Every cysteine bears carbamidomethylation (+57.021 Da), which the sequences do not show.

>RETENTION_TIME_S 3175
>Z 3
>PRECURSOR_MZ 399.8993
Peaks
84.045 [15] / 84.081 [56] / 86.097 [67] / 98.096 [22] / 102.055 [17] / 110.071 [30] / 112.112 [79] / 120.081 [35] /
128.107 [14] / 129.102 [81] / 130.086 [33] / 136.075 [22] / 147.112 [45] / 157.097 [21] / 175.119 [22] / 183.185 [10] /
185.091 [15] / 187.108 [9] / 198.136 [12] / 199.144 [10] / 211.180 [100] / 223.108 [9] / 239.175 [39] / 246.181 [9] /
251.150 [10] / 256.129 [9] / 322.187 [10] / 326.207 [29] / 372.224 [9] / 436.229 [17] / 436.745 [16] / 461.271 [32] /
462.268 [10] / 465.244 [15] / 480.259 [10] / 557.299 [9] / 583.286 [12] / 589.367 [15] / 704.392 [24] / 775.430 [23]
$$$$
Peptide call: (+26.02)-VLSPADKTNVK - more likely than not, 80%
What each peak is: 84.081: imm(K-NH3) | 86.097: imm(L/I) | 98.096: a1 | 129.102: y1-H2O | 130.086: y1-NH3 | 147.112: y1 | 157.097: int SP-CO | 185.091: int SP | 211.180: a2 | 239.175: b2 | 246.181: y2 | 256.129: int SPA | 326.207: b3 | 436.745: y8²⁺ | 461.271: y4 | 480.259: y9²⁺ | 589.367: y5 | 704.392: y6 | 775.430: y7

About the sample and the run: Sample from Homo sapiens. The sample: material: wound fluid; clinical group: fingertip amputation wound; treatment: silicone finger cap. Proteins were cut into peptides with trypsin. The instrument in this experiment was Q Exactive HF.